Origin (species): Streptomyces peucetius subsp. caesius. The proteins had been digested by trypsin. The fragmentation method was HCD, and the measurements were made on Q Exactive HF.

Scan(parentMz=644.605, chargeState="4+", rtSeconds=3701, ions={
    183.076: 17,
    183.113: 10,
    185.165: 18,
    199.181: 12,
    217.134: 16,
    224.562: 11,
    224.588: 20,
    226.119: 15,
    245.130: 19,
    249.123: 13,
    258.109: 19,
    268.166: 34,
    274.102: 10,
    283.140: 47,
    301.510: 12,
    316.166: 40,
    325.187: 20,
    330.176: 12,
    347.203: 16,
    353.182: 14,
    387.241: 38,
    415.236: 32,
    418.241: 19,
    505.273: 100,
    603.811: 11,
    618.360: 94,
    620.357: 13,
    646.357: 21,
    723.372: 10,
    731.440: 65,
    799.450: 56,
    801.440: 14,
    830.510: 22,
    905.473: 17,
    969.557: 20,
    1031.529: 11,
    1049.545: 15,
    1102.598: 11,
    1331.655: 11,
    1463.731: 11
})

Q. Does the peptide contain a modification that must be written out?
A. Modifications to report: none.

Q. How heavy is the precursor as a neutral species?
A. Evaluating 4 × (m/z − 1.00728) gives 2574.391 Da.

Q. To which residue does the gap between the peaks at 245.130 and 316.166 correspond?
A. Spacing 71.036 -> alanine (A), residue mass 71.037.

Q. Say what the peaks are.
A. 347.203 y3 +ATR, 418.241 y4 +A, 505.273 y5 +S, 618.360 y6 +L, 731.440 y7 +L, 830.510 y8 +V, 799.450 y16(2+), 245.130 b2 +FP, 316.166 b3 +A, 415.236 b4 +V, 603.811 b11(2+), 330.176 y3-NH3, 723.372 b14-H2O(2+), 217.134 a2, 387.241 a4, 268.166 PAV internal, 283.140 PGQ internal

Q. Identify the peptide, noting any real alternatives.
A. FPAVPVTEHVEIGSPGQVLLSAATR
Certainty: almost certain, 99%

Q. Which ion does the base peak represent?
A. For m/z 505.273, the assignment is y5: the last 5 residues (SAATR), charge 1+.

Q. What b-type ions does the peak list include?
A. b2, b3, b4 and b11.

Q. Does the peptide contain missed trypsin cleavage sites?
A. No missed sites.

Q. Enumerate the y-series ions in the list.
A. y3, y4, y5, y6, y7, y8 and y16.